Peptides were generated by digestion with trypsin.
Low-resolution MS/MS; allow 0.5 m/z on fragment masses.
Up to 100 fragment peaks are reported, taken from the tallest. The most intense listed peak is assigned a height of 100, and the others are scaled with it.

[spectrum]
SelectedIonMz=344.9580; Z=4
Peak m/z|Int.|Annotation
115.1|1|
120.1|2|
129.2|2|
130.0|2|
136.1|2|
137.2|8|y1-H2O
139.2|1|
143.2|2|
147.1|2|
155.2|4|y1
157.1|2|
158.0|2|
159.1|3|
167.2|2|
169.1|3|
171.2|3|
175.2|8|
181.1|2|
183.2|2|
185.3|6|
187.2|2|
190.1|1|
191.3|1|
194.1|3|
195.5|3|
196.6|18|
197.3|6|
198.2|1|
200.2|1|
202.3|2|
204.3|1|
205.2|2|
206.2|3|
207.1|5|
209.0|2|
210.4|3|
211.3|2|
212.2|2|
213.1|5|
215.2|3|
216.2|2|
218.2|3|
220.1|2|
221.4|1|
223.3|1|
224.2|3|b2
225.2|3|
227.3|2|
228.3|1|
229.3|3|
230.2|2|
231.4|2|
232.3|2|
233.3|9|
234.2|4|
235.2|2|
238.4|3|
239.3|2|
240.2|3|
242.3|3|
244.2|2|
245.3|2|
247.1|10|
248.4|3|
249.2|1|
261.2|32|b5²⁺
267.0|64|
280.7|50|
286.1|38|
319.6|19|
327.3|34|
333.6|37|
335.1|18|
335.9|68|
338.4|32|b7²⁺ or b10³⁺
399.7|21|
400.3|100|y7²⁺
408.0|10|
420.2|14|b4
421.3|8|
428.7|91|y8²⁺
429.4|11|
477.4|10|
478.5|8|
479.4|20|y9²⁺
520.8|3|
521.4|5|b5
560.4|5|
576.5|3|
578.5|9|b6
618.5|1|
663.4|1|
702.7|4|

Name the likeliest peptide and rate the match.
* GR(+10)PVTGPGNR(+10)PLK(+8)	0.99

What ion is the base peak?
Identity of m/z 400.3: y7²⁺ - the last 7 residues (PGNRPLK), charge 2+.

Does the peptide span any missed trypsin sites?
The peptide contains none.